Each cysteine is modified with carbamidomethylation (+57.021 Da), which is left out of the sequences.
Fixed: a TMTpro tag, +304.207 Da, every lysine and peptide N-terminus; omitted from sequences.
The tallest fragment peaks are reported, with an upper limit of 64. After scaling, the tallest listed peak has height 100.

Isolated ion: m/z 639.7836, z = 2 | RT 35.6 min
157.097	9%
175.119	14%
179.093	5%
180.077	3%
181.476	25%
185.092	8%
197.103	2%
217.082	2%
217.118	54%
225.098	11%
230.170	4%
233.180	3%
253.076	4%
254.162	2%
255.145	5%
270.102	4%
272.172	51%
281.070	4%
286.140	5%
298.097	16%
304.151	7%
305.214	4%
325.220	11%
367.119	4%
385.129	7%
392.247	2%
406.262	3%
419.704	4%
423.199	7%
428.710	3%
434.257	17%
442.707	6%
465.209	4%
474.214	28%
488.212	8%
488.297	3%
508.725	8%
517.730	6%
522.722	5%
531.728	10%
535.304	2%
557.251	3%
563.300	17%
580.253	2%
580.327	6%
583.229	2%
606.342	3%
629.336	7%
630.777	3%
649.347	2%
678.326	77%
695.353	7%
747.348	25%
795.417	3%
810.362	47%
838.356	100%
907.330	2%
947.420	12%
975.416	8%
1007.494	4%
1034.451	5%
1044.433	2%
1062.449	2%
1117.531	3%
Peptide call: EEDCHSPT - confident
Elemental formula: C45[13C]7H80N12[15N]2O21S
Error: +0.6 ppm
Matched intensity: 64%
Bonds covered: 7 of 7
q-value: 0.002
Neutral mass: 1277.553 Da
Specificity: one end was not made by the enzyme
Explained peaks:
  157.097 int(SP-CO)
  185.092 int(SP)
  197.103 int(HS-CO)
  217.118 y2
  225.098 int(HS)
  270.102 int(CH-CO)
  286.140 y3-H2O
  298.097 int(CH)
  304.151 y3
  305.214 intact tag
  367.119 int(CHS-H2O)
  385.129 int(CHS)
  406.262 a1
  423.199 y4-H2O
  434.257 b1
  488.212 b5²⁺
  522.722 b6-H2O²⁺
  531.728 b6²⁺
  535.304 a2
  563.300 b2
  580.253 b7²⁺
  583.229 y5-H2O
  630.777 precursor-H2O²⁺
  678.326 b3
  810.362 a4
  838.356 b4
  947.420 a5
  975.416 b5
  1034.451 a6
  1044.433 b6-H2O
  1062.449 b6

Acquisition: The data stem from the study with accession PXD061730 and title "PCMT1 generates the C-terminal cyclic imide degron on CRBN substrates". The study's record names Homo sapiens and Mus musculus. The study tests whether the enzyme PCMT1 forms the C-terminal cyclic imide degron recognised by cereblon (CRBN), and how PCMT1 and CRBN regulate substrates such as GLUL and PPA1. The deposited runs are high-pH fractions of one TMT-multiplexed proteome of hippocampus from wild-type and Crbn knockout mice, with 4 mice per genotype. The protease used was trypsin. Data were collected with HCD fragmentation on Orbitrap Eclipse.